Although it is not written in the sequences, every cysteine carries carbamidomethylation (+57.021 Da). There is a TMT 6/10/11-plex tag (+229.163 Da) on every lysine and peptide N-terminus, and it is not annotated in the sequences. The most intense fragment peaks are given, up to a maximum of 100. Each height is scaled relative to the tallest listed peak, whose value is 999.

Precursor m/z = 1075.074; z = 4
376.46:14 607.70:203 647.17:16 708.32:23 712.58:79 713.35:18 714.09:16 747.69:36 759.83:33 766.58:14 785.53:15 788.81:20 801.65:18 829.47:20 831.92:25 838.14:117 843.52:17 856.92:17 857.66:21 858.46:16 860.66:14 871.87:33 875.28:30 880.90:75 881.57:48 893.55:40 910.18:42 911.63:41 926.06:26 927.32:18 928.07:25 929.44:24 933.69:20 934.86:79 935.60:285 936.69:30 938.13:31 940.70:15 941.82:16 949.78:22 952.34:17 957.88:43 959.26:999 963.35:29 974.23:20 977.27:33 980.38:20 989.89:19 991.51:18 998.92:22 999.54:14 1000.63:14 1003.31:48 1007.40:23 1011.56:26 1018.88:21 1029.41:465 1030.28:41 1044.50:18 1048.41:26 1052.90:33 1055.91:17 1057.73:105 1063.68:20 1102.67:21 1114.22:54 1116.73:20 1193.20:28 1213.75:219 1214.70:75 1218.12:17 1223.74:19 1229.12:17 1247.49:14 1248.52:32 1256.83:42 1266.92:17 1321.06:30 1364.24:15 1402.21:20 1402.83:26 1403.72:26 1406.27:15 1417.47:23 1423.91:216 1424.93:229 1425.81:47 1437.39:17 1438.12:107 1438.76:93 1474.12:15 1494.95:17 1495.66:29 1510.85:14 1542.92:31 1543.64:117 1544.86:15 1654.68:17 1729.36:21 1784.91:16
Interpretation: KQTM(ox)PAFHPELVAAETSAQGAYAPIPSADPIAADK
How sure: firm, 98%
Modified residues: oxidation on M4
Molecular formula: C184[13C]12H309N44[15N]3O58S
Monoisotopic mass: 4296.2709 Da
Intensity explained: 60%
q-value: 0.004
Organism: Paratrimastix pyriformis
Observed mass: 4296.267 Da
Order taken from the database: K1-A18, G20-A21, P24-I25, A28-K35
Interpreted peaks:
  607.70 y10²⁺
  712.58 y12²⁺
  838.14 b19³⁺
  893.55 y16²⁺
  935.60 a4 or b22³⁺
  957.88 y17²⁺
  959.26 b23³⁺
  1011.56 y8-H2O
  1029.41 y8
  1030.28 y8 13C
  1116.73 y9
  1213.75 y10
  1214.70 y10 13C
  1256.83 b19²⁺
  1321.06 b21²⁺
  1402.21 b22²⁺
  1423.91 y12
  1424.93 y12 13C
  1438.12 b23²⁺
  1542.92 b25²⁺

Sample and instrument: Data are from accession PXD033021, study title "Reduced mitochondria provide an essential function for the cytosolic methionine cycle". The sample derives from Paratrimastix pyriformis. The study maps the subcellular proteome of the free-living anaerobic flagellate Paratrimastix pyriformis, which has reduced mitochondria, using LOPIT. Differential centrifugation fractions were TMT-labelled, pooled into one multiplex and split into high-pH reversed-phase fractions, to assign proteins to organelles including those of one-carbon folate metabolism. Sample conditions: material: cells; tmt channels: differential centrifugation subcellular fractions (LOPIT). Peptides were generated by digestion with trypsin. Instrument used: Orbitrap Fusion. Fragmentation used: CID. Fragments were measured at unit resolution, so match them within 0.5 m/z.